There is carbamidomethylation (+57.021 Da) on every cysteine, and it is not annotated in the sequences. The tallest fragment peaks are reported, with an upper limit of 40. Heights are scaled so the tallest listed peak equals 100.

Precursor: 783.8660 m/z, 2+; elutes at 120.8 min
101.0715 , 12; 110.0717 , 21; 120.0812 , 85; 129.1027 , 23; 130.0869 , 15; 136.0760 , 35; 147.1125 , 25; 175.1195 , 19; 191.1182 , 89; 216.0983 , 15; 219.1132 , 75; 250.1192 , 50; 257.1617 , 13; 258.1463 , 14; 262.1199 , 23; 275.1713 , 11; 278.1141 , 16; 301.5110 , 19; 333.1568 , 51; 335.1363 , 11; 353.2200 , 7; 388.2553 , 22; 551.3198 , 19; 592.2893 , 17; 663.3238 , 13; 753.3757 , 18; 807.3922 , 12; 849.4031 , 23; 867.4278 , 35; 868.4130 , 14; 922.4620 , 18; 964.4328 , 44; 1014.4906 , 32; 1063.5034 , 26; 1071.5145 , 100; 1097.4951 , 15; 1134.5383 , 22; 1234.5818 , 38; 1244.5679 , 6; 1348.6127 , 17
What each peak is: 101.0715 (immonium Q), 120.0812 (immonium F), 129.1027 (y1-H2O), 130.0869 (y1-NH3), 136.0760 (immonium Y), 147.1125 (y1), 191.1182 (a2), 219.1132 (b2), 250.1192 (int(NY-CO)), 257.1617 (y2-H2O), 258.1463 (y2-NH3), 262.1199 (int(FN)), 275.1713 (y2), 278.1141 (int(NY)), 333.1568 (b3), 335.1363 (int(NYG)), 388.2553 (y3), 551.3198 (y4), 753.3757 (y6), 849.4031 (y7-H2O), 867.4278 (y7), 1014.4906 (y8), 1071.5145 (y9), 1234.5818 (y10), 1348.6127 (y11)
Candidate: AFNYGFNSDYLQK [99%]
Modified residues: none
Mass error: +1.5 ppm
Bonds covered: 10 of 12
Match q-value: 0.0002
From protein: Epoxide hydrolase 1 (EPHX1L, E1C7F4)
Taxon: Gallus gallus
Observed mass: 1565.717 Da

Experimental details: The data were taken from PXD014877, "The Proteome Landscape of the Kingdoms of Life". Experimental condition: organism: Gallus gallus; fraction: high-pH fraction 7. The protease here was trypsin. Instrument: Q Exactive; fragmentation: HCD.